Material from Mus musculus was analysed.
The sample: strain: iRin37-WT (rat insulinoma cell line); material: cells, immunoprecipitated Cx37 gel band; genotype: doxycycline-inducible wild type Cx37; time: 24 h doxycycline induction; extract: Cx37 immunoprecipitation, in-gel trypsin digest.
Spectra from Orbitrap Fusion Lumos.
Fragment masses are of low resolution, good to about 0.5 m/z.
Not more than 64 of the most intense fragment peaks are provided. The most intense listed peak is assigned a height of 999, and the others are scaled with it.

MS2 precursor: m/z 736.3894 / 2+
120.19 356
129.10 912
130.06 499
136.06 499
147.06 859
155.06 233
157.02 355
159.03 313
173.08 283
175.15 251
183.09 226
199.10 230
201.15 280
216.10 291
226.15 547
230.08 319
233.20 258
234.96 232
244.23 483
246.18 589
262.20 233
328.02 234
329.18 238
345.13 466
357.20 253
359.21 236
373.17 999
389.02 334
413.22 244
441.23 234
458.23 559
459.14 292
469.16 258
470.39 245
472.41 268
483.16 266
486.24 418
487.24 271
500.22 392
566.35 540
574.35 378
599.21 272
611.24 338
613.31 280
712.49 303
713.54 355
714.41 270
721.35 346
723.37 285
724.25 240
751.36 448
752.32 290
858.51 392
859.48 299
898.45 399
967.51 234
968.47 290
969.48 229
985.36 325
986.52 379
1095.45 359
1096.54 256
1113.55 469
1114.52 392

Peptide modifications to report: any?
Yes: ammonia loss on the N-terminus.

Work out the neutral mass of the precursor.
Subtract 1.00728 from the m/z and multiply the result by 2: 1470.764 Da.

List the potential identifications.
* [Ammonia-loss]-QNFIQHFSQIVK 0.99

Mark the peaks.
immonium F = 120.19, y1-H2O = 129.10, y1 = 147.06, b2 = 226.15, y2 = 246.18, a3 = 345.13, y3 = 359.21, b3 = 373.17, a4 = 458.23, b4-NH3 = 469.16, b4 = 486.24, y5 = 574.35, y6 = 721.35, a6 = 723.37, b6 = 751.36, y7 = 858.51, b7 = 898.45, b8-H2O = 967.51, b8-NH3 = 968.47, b8 = 985.36, y8 = 986.52, b9 = 1113.55, b9 isotope = 1114.52

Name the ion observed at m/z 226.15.
The m/z 226.15 peak is b2, meaning the first 2 residues (QN), charge 1+.

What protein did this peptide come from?
Farnesyl pyrophosphate synthase (Fdps, Q920E5), residues 15 to 26.